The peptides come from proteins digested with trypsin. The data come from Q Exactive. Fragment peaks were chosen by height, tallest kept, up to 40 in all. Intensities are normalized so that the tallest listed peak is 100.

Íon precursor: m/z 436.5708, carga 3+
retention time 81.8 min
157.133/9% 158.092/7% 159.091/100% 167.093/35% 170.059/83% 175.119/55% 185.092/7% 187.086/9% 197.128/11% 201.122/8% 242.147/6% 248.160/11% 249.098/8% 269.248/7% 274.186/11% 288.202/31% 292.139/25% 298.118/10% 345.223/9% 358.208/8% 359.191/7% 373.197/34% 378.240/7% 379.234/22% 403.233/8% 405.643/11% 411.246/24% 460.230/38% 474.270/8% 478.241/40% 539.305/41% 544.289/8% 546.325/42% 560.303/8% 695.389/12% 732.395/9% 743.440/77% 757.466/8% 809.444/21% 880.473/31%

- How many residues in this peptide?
  11 residues.

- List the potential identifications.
    WQIANGVQHVR	high

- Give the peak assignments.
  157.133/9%[?] 158.092/7%[y1-17] 159.091/100%[W immonium] 167.093/35%[?] 170.059/83%[?] 175.119/55%[y1] 185.092/7%[?] 187.086/9%[?] 197.128/11%[?] 201.122/8%[?] 242.147/6%[?] 248.160/11%[?] 249.098/8%[?] 269.248/7%[?] 274.186/11%[y2] 288.202/31%[?] 292.139/25%[?] 298.118/10%[b2-17] 345.223/9%[?] 358.208/8%[?] 359.191/7%[?] 373.197/34%[?] 378.240/7%[?] 379.234/22%[?] 403.233/8%[?] 405.643/11%[?] 411.246/24%[y3] 460.230/38%[?] 474.270/8%[?] 478.241/40%[?] 539.305/41%[y4] 544.289/8%[?] 546.325/42%[?] 560.303/8%[?] 695.389/12%[y6] 732.395/9%[?] 743.440/77%[?] 757.466/8%[?] 809.444/21%[y7] 880.473/31%[y8]

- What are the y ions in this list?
  y1, y2, y3, y4, y6, y7 and y8.

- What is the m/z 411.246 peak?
  mz=411.246; ion=y3; description=the last 3 residues (HVR), charge 1+